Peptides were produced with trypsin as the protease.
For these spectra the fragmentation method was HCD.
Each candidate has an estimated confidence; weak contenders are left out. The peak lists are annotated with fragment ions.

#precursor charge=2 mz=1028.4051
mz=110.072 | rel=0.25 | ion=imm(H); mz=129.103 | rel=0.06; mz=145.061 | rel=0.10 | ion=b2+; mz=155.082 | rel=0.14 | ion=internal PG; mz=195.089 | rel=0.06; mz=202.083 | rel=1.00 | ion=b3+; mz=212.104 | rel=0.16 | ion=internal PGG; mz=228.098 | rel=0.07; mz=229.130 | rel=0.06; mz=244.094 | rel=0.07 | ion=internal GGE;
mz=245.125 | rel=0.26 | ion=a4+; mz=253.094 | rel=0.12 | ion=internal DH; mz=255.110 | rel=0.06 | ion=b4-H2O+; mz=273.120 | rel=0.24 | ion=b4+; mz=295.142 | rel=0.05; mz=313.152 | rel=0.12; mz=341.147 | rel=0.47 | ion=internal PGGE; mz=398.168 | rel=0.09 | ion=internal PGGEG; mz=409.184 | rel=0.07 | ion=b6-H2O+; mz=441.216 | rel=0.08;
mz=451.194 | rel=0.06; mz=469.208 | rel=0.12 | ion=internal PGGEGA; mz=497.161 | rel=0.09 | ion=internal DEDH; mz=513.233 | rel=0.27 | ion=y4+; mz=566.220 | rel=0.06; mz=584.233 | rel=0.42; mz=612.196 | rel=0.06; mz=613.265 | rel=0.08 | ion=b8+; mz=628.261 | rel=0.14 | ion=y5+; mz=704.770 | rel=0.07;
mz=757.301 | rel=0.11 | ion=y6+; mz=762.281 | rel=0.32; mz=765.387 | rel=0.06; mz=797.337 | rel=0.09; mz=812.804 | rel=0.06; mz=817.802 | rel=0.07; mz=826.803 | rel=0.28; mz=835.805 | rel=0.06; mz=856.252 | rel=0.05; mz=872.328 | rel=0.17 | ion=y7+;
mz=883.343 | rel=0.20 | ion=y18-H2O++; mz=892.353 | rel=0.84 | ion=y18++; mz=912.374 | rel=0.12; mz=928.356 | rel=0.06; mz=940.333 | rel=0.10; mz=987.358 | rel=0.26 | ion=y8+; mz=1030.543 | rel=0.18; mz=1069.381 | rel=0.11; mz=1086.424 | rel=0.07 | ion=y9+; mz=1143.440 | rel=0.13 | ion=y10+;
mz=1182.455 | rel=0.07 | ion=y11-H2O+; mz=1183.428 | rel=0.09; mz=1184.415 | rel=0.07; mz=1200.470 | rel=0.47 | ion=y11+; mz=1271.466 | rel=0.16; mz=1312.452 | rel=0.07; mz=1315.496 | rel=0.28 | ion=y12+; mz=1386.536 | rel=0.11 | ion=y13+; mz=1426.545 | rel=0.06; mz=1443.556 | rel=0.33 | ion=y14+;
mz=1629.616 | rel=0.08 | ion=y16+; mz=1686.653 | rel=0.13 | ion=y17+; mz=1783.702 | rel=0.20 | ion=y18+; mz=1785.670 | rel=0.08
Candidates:
- SGGAPGGEGADGGVDDEDHDEL (prob. 0.99)
Monoisotopic mass: 2054.7937 Da
Matched intensity: 69%
Backbone bonds with an ion: 16 of 21